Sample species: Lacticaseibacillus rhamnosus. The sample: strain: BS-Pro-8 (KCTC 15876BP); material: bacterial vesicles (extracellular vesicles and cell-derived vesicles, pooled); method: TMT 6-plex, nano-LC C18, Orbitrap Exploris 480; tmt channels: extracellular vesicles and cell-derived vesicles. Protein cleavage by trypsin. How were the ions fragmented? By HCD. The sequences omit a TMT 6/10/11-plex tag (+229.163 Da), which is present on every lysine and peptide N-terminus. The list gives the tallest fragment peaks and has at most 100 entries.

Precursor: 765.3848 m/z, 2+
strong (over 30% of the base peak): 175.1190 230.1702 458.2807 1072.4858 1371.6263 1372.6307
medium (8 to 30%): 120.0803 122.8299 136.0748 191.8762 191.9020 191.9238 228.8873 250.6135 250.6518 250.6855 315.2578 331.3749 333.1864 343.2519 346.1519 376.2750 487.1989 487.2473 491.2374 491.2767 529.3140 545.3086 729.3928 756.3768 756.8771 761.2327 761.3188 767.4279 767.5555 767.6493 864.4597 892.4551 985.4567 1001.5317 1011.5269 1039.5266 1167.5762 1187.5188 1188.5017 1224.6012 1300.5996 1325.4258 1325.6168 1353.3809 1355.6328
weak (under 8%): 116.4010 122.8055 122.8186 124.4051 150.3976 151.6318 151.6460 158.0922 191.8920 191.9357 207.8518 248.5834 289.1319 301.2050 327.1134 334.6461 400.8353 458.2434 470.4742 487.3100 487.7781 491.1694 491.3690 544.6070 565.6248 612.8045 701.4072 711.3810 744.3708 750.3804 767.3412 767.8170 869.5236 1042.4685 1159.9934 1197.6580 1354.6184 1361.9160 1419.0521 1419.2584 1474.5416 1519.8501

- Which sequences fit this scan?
  LDSPSYFQGMR 0.99

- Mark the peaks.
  {"y1": 175.1190, "y4": 491.2374, "y8": 985.4567, "y9": 1072.4858, "y10": 1187.5188, "b1": 343.2519, "b2": 458.2807, "b3": 545.3086, "b5": 729.3928, "b6": 892.4551, "b7": 1039.5266, "b8": 1167.5762, "b9": 1224.6012, "b10": 1355.6328, "y1-NH3": 158.0922, "y2-NH3": 289.1319, "y3-NH3": 346.1519, "b5-H2O": 711.3810, "a1": 315.2578, "a6": 864.4597, "a7": 1011.5269, "precursor-H2O 2+": 756.3768, "precursor-NH3 2+": 756.8771, "immonium F": 120.0803, "immonium Y": 136.0748, "intact tag": 230.1702}

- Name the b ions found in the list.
  b1, b2, b3, b5, b6, b7, b8, b9 and b10.

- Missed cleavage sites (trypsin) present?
  Missed sites: 0.

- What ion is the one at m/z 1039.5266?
  You are looking at b7 at m/z 1039.5266, which corresponds to the first 7 residues (LDSPSYF), charge 1+.